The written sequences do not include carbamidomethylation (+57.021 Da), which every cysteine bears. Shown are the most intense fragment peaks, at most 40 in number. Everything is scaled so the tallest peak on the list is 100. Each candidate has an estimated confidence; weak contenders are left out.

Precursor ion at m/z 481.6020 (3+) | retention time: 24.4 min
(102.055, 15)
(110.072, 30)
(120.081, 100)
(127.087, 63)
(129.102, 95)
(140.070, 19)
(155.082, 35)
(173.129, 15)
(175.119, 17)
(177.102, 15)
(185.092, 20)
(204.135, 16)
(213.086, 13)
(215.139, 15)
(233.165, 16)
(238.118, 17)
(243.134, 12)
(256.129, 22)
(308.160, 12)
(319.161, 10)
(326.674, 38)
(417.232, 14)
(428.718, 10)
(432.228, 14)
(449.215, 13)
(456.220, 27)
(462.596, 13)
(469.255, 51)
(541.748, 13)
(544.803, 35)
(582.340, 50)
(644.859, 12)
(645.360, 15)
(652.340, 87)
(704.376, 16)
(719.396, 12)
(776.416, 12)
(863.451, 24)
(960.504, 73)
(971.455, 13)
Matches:
1. GPTVKPSGHLFFR (0.99)
Modifications: none | Molecular formula: C68H103N19O16 | Monoisotopic mass: 1441.7830 Da | Share of listed intensity explained: 56% | Protein match: BRO1 domain-containing protein BROX (BROX, Q5VW32) | Protein's organism: Homo sapiens | Residues the ladder does not order: none
Peak annotations:
(102.055, 15) n/a
(110.072, 30) imm. H
(120.081, 100) imm. F
(127.087, 63) a2
(129.102, 95) n/a
(140.070, 19) n/a
(155.082, 35) b2
(173.129, 15) n/a
(175.119, 17) y1
(177.102, 15) n/a
(185.092, 20) internal PS
(204.135, 16) n/a
(213.086, 13) n/a
(215.139, 15) n/a
(233.165, 16) n/a
(238.118, 17) b3-H2O
(243.134, 12) n/a
(256.129, 22) b3
(308.160, 12) n/a
(319.161, 10) n/a
(326.674, 38) n/a
(417.232, 14) n/a
(428.718, 10) n/a
(432.228, 14) y7(2+)
(449.215, 13) n/a
(456.220, 27) n/a
(462.596, 13) y12(3+)
(469.255, 51) y3
(541.748, 13) n/a
(544.803, 35) y9(2+)
(582.340, 50) y4
(644.859, 12) y11(2+)
(645.360, 15) y11(2+) isotope
(652.340, 87) n/a
(704.376, 16) n/a
(719.396, 12) y5
(776.416, 12) y6
(863.451, 24) y7
(960.504, 73) y8
(971.455, 13) n/a

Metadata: The analysed material came from Homo sapiens. Sample details: run type: fraction series; strain: MHCC97H; material: cells; health: hepatocellular carcinoma; method: Q Exactive, data-dependent LC-MS/MS; fraction: fraction 17. The fragmentation method was HCD.